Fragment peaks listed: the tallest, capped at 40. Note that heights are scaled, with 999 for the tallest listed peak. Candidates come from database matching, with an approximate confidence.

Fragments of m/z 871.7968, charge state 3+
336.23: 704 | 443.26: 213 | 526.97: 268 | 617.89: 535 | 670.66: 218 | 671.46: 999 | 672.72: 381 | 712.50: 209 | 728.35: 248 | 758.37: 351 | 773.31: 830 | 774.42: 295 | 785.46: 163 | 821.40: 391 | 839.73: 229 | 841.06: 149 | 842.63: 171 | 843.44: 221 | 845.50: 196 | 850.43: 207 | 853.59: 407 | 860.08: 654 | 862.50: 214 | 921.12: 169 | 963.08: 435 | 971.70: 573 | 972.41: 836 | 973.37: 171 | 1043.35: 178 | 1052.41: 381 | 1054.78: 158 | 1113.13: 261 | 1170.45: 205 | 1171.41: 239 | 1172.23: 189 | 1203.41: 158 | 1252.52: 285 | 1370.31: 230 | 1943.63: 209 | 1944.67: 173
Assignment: (+229.16)-SLQSQPGTQTLAEAEDGPPTK(+229.16) (0.90)
Mods: a TMT 6/10/11-plex tag on the N-terminus and a TMT 6/10/11-plex tag on K21
Molecular formula: C106[13C]8H187N27[15N]2O40
Theoretical neutral mass: 2612.3699 Da
Bond coverage: 6 of 20
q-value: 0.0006
Protein: Target of EGR1 protein 1 (Toe1, Q9D2E2)
Position in protein: 349-369
Taxon: Mus musculus
Order not shown by the fragments: S1-Q5, P6-E13, P18-K21
Explained peaks:
- 671.46: y4
- 336.23: y4²⁺
- 728.35: y5
- 843.44: y6
- 972.41: y7
- 1043.35: y8
- 921.12: y16²⁺
- 773.31: b5
- 821.40: b14²⁺
- 971.70: b17²⁺
- 712.50: b12-H2O²⁺
- 963.08: b17-H2O²⁺
- 774.42: b5 isotope
- 973.37: y7 isotope

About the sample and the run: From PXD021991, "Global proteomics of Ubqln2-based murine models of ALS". Species in the dataset: Homo sapiens and Mus musculus. Digestion of the proteins employed trypsin. The fragments were produced by CID. Low-resolution MS/MS; allow 0.5 m/z on fragment masses.